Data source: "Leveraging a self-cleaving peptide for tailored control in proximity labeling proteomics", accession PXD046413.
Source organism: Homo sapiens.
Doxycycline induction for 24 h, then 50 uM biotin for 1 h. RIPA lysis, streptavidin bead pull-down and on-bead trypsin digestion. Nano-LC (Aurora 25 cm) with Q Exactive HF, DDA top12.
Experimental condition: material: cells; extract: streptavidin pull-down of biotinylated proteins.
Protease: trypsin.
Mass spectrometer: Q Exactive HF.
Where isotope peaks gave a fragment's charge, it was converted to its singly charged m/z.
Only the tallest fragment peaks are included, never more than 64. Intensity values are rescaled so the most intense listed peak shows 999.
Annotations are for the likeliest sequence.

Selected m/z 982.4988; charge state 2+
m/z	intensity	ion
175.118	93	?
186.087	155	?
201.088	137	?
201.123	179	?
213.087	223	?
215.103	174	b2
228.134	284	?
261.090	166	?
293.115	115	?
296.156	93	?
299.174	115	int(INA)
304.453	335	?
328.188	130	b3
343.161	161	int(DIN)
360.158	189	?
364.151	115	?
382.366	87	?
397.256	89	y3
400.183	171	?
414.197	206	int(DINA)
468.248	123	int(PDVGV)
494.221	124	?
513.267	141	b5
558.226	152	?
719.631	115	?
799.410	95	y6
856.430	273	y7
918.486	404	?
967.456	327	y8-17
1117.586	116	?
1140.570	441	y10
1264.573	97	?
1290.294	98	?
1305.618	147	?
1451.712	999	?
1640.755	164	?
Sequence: VDINAPDVGVQGPDW(kyn)HLK, probability 0.40; another sequence or form, probability 0.60